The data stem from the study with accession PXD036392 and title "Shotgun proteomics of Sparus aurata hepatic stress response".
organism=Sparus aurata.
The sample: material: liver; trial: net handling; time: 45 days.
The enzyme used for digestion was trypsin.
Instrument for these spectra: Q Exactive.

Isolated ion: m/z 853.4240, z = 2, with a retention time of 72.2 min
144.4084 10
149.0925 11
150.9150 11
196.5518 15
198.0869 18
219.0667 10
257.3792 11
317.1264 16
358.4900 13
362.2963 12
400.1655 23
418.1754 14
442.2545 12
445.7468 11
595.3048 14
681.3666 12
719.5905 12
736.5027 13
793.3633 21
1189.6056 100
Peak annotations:
- 317.1264: b3
- 400.1655: b4-H2O
- 418.1754: b4
- 595.3048: y10++
- 681.3666: int(PLSVFH)
- 793.3633: y6
- 1189.6056: y10
Call: MANTVPLSVFHC(cam)TTK
Chance of being right: 0.90
PTMs: carbamidomethylation on C12 | Elemental formula: C74H120N20O22S2 | Calculated monoisotopic mass: 1704.8327 Da | Explained intensity: 56% | Bond coverage: 4 of 14 | Protein's organism: Sparus aurata | Precursor neutral mass: 1704.833 Da